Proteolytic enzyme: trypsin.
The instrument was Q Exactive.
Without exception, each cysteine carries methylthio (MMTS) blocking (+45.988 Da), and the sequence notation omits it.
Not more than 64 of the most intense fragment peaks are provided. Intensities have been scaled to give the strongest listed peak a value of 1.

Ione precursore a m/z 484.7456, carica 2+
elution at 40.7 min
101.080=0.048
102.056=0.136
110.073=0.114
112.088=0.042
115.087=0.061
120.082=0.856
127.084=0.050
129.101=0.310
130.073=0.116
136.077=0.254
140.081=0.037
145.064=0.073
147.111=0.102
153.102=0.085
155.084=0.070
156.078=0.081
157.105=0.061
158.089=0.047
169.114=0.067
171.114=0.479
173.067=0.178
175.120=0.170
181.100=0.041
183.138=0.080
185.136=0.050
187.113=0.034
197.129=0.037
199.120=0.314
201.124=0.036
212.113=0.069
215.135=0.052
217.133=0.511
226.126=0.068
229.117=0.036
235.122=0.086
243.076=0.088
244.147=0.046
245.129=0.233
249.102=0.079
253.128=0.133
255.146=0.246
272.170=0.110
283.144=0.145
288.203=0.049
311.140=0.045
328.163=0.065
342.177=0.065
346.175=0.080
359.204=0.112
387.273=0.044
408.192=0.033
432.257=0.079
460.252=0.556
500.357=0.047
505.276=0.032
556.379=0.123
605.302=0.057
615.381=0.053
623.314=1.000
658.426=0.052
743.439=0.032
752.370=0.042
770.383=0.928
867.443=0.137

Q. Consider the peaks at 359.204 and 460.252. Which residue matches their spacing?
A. The two peaks differ by 101.048; this matches threonine (T), residue mass 101.048.

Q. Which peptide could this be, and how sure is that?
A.
1. TPFYTSPR - almost certain, 99%

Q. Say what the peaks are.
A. y1 (175.120), y2 (272.170), y3 (359.204), y4 (460.252), y5 (623.314), y6 (770.383), y7 (867.443), b3 (346.175), y2-NH3 (255.146), y3-NH3 (342.177), y5-H2O (605.302), y6-H2O (752.370), b2-H2O (181.100), b3-H2O (328.163), a2 (171.114), int PF-CO (217.133), int PF (245.129), int FY-CO (283.144), int FY (311.140), int PFY (408.192), immonium R-NH3 (112.088), immonium F (120.082), immonium Y (136.077)

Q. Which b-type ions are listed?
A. b3.

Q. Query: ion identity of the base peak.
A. What appears at m/z 623.314 is y5, namely the last 5 residues (YTSPR), charge 1+.

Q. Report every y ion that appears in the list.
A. y1, y2, y3, y4, y5, y6 and y7.